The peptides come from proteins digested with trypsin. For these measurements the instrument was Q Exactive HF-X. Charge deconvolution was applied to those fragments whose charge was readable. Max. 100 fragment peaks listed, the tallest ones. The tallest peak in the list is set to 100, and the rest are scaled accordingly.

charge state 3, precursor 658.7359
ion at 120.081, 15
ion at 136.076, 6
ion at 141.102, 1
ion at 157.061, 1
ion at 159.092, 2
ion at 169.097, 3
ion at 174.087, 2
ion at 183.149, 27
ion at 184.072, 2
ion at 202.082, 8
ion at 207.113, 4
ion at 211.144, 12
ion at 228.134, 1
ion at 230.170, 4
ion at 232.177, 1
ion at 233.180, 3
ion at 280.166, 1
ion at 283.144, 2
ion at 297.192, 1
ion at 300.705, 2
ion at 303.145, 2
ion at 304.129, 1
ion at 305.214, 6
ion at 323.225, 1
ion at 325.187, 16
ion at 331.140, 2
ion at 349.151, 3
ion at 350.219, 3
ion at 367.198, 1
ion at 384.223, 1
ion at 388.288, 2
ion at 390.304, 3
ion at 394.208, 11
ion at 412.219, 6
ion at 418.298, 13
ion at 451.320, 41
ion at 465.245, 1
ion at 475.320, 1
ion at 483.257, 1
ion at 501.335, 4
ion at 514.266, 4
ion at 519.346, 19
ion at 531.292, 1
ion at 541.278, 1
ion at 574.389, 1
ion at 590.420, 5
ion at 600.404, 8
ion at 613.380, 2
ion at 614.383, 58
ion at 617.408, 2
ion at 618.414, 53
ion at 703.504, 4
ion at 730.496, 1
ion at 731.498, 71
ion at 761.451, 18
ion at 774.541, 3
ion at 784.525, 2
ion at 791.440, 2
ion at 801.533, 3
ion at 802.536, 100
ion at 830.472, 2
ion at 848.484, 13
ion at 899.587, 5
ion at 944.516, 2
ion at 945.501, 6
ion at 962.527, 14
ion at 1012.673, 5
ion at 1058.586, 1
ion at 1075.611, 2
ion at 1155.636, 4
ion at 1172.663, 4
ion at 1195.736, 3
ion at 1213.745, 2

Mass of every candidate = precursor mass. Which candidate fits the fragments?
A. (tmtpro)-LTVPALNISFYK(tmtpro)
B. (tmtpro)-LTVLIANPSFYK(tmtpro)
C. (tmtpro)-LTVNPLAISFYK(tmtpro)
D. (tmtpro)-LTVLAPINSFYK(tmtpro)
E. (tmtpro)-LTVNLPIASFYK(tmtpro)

D. The b and y ions that match come to 10 for A, 9 for B, 8 for C, 15 for D and 8 for E.

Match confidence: 0.99
Peak assignments: b5 at 802.54, b4 at 731.50, y2 at 614.38, b3 at 618.41, y1 at 451.32, int PI-CO at 183.15, b2 at 519.35, y3 at 761.45, int PIN at 325.19, imm(F) at 120.08, y5 at 962.53, y4 at 848.48, b1 at 418.30, int PI at 211.14, b3-H2O at 600.40, int NS at 202.08, imm(Y) at 136.08, int PINS at 412.22, whole tag at 305.21, y5-NH3 at 945.50, a3 at 590.42, b6 at 899.59, b7 at 1012.67, y7-NH3 at 1155.64, b2-H2O at 501.34, a4 at 703.50, y7 at 1172.66, int NSF at 349.15, a5 at 774.54, b9-H2O at 1195.74, a1 at 390.30, int AP at 169.10, b9 at 1213.75, y5-H2O at 944.52, int NS-CO at 174.09, int NS-H2O at 184.07, y6 at 1075.61, int NSF-H2O at 331.14, y4-H2O at 830.47, b5-H2O at 784.53, int AP-CO at 141.10, y6-NH3 at 1058.59, int IN at 228.13